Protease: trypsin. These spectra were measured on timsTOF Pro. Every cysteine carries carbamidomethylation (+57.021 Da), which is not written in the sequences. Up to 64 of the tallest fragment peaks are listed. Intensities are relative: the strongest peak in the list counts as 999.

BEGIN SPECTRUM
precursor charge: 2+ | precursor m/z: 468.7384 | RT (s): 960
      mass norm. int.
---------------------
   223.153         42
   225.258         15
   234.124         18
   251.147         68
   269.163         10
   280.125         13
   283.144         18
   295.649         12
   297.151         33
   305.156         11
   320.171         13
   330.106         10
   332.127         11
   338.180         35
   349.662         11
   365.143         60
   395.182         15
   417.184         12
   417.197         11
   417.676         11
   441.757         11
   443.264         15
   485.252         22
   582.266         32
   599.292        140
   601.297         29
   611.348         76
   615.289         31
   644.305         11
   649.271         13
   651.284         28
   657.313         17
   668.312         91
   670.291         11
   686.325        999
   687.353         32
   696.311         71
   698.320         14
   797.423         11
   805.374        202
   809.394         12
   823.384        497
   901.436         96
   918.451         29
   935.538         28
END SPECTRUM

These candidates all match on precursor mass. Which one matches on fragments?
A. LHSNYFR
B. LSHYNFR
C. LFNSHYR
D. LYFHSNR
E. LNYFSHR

A, that is, LHSNYFR. Matches among the b and y ions: 7 for A, 4 for B, 3 for C, 1 for D and 1 for E.

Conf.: 99%
Peak labels: 223.153 (a2), 251.147 (b2), 305.156 (y2-17), 320.171 (b3-18), 338.180 (b3), 365.143 (int(SNY)), 485.252 (y3), 582.266 (y4-17), 599.292 (y4), 615.289 (b5), 668.312 (y5-18), 686.325 (y5), 805.374 (y6-18), 823.384 (y6)